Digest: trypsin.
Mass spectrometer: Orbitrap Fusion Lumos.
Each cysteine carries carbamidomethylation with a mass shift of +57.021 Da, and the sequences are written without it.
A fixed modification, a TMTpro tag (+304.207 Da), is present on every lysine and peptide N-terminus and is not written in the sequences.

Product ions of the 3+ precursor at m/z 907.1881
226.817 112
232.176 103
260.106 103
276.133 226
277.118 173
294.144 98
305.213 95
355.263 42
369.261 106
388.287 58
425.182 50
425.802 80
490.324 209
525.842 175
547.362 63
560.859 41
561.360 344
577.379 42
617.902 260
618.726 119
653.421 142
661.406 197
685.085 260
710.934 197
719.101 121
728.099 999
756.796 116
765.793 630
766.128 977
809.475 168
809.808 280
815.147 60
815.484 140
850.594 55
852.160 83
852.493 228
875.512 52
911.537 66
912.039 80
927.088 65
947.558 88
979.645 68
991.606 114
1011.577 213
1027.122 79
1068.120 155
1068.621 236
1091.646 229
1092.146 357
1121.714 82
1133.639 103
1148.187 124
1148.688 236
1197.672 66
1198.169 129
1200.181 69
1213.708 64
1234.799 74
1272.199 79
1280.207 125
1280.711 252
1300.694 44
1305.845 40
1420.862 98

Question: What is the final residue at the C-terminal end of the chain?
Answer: Residue: phenylalanine (F).

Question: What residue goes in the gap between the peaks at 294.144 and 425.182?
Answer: Peak-to-peak difference 131.038; matches methionine (M), residue mass 131.040.

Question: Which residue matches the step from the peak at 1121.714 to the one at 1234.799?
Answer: Gap 113.085: leucine or isoleucine (L/I), residue mass 113.084.

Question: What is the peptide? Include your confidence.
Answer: KIEAALADKEAELMQF [99%]

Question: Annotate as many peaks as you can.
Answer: [(276.133, "y2-H2O+"), (277.118, "y2-NH3+"), (294.144, "y2+"), (305.213, "intact tag"), (369.261, "b1++"), (425.182, "y3+"), (425.802, "b2++"), (490.324, "b3++"), (525.842, "b4++"), (561.360, "b5++"), (617.902, "b6++"), (653.421, "b7++"), (710.934, "b8++"), (850.594, "b2+"), (927.088, "b9++"), (979.645, "b3+"), (991.606, "b10++"), (1027.122, "b11++"), (1091.646, "b12++"), (1092.146, "b12++ 13C"), (1121.714, "b5+"), (1148.187, "b13++"), (1148.688, "b13++ 13C"), (1213.708, "b14++"), (1234.799, "b6+"), (1305.845, "b7+"), (1420.862, "b8+")]

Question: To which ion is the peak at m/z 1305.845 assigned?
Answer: What appears at m/z 1305.845 is b7+, namely the first 7 residues (KIEAALA), charge 1+.

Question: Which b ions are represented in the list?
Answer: b1, b2, b3, b4, b5, b6, b7, b8, b9, b10, b11, b12, b13 and b14.

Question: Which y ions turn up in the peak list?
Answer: y2 and y3.

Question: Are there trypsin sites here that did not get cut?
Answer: 2; cleavage was missed after K1 and K9.